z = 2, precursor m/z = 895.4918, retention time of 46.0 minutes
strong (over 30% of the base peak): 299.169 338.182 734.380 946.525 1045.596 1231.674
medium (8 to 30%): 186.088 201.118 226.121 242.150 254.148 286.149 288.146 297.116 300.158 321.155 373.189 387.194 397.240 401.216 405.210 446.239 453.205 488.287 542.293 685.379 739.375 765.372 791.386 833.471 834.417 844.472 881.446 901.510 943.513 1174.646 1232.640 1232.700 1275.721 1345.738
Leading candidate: ANLFLGEVLVPLADYR (99%)
Chemical formula: C84H132N20O23; Calculated monoisotopic mass: 1788.9774 Da; Mass error: -4.7 ppm; Order not shown by the fragments: A1-N2, L9-V10, P11-A13, Y15-R16
Fragment ions: b2 = 186.09, b3 = 299.17, LGE internal = 300.16, y2-NH3 = 321.16, y2 = 338.18, b4 = 446.24, y3 = 453.21, NLFL internal = 488.29, b5-NH3 = 542.29, y6 = 734.38, b8 = 844.47, y8 = 946.53, y9 = 1045.60, y10 = 1174.65, y11 = 1231.67

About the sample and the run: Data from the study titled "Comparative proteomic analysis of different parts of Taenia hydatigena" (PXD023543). Sample from Taenia hydatigena. Proteins were subjected to digestion with trypsin. The data come from TripleTOF 5600.